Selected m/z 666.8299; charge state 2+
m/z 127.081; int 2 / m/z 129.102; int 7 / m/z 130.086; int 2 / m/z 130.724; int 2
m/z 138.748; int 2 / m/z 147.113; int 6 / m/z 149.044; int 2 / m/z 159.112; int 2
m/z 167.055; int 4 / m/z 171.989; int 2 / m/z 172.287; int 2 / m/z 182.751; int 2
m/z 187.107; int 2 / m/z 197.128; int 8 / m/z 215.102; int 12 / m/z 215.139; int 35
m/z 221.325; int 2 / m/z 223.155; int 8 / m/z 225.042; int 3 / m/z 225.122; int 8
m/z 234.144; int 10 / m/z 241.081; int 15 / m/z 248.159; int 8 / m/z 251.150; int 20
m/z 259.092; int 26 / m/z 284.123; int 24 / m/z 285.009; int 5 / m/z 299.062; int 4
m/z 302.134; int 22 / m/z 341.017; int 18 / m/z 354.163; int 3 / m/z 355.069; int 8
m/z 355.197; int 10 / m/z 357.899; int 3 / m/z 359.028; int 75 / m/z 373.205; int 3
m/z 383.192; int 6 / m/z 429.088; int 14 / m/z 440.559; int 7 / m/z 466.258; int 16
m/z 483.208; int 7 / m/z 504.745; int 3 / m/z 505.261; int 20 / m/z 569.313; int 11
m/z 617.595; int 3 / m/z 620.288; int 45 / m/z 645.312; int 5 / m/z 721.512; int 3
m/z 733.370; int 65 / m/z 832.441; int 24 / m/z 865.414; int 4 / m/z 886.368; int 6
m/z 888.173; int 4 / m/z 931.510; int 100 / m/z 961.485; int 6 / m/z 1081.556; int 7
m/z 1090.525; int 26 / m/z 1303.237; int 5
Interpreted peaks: y7 (733.37), y6 (620.29), a2 (215.14), y10 (1090.53), y8 (832.44), y6-17(2+) (302.13), y5 (505.26), y2 (234.14), b2-18 (225.12), b4-18 (483.21), y1-18 (129.10), y9 (961.49), y1 (147.11), b3-18 (354.16), y1-17 (130.09)
Shortlist:
* EIEEVLDGDVSK	confident
Matched intensity: 38%
Backbone bonds with an ion: 8 of 11
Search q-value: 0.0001
Order taken from the database: E1-I2, G8-V10

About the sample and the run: Derived from Arabidopsis thaliana. Recorded for this sample: strain: Col-0; extract: anti-YFP co-immunoprecipitate. The enzyme used for digestion was trypsin. Spectra were acquired on Q Exactive. Fragment m/z values are singly charged equivalents where a charge could be assigned, and as recorded otherwise.